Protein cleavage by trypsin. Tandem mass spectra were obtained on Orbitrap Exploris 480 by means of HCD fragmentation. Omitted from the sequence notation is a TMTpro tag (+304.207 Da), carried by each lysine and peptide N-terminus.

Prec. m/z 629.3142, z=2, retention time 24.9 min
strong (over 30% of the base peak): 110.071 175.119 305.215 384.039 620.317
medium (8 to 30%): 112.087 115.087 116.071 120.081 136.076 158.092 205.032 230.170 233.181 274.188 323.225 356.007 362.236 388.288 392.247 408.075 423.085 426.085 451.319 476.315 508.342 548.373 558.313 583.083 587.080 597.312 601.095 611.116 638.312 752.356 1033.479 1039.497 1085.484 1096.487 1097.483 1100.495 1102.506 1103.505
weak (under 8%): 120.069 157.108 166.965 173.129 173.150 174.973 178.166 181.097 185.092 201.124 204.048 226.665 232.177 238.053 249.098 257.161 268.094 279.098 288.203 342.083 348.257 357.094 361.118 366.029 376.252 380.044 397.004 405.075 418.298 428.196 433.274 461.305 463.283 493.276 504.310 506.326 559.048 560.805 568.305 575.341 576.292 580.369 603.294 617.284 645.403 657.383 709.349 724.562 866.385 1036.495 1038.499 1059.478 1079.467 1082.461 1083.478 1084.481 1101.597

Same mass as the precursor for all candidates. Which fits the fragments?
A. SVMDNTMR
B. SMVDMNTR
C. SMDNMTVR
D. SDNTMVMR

Best fit: C

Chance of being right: 0.99
Peak assignments:
112.09: Imm-R-NH3
157.11: y1-H2O
158.09: y1-NH3
175.12: y1
257.16: y2-NH3
274.19: y2
305.22: cleaved tag
392.25: b1
603.29: y5-NH3
620.32: y5
638.31: b3
752.36: b4
866.39: y7